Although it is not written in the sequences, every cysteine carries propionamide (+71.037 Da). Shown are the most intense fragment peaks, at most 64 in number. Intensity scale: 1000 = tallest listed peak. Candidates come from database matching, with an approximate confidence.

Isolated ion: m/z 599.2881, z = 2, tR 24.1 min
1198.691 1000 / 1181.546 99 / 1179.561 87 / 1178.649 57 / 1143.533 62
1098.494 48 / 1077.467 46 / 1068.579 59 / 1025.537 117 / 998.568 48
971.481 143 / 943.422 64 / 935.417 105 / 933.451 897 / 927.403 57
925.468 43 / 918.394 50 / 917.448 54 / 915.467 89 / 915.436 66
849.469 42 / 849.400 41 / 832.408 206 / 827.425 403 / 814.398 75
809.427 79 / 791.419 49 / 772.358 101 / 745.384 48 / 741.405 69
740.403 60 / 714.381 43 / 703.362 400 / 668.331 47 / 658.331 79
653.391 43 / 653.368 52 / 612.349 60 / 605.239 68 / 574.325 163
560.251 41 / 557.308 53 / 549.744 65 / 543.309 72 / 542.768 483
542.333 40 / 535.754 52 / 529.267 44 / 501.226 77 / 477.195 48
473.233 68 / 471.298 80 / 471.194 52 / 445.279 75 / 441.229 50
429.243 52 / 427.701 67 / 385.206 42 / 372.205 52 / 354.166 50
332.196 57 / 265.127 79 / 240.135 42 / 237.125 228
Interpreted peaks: 933.451 [y8], 703.362 [y6], 237.125 [a2], 832.408 [y7], 574.325 [y5], 445.279 [y4], 814.398 [y7-18], 915.436 [y8-18], 332.196 [y3], 477.195 [b4-18]
Candidate sequences:
  TYTEEELNAK 99%
Formula: C51H80N12O21
Theoretical neutral mass: 1196.5561 Da
Mass error: +4.6 ppm
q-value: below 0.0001
Order taken from the database: T1-Y2, N8-K10

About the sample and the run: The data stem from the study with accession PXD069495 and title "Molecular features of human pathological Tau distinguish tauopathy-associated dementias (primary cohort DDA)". The sample was obtained from Homo sapiens. The sample: material: cerebral cortex; clinical group: Alzheimer disease; extract: sarkosyl-insoluble fraction. Digested with trypsin. Mass spectrometer: timsTOF Pro.